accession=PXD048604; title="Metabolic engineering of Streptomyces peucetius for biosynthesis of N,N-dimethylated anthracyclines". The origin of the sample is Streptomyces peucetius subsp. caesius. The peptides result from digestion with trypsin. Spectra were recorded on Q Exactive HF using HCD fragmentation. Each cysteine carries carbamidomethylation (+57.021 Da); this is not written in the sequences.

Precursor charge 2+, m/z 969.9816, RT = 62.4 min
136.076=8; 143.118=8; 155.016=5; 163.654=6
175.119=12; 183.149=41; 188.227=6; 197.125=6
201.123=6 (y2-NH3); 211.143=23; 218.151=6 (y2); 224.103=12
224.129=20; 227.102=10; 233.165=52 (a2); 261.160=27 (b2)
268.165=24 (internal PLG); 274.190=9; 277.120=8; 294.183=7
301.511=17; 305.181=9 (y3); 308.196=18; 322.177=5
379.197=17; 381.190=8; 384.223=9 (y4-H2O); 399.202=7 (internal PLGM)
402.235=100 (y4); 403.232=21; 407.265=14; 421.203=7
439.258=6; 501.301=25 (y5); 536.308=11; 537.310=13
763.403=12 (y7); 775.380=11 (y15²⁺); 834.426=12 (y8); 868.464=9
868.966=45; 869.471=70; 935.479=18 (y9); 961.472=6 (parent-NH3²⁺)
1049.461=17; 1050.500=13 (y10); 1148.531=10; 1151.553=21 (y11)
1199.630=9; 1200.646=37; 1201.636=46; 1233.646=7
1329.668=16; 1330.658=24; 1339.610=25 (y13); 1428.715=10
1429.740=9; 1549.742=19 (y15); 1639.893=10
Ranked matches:
* LFEPLGMTDTAFDVPSAK (0.99)
Elemental formula: C88H135N19O28S
Calculated monoisotopic mass: 1937.9445 Da
Mass error: +2.2 ppm
Matched intensity: 39%
Observed mass: 1937.949 Da
Order not shown by the fragments: L1-F2, P4-L5, G6-M7, F12-D13, A17-K18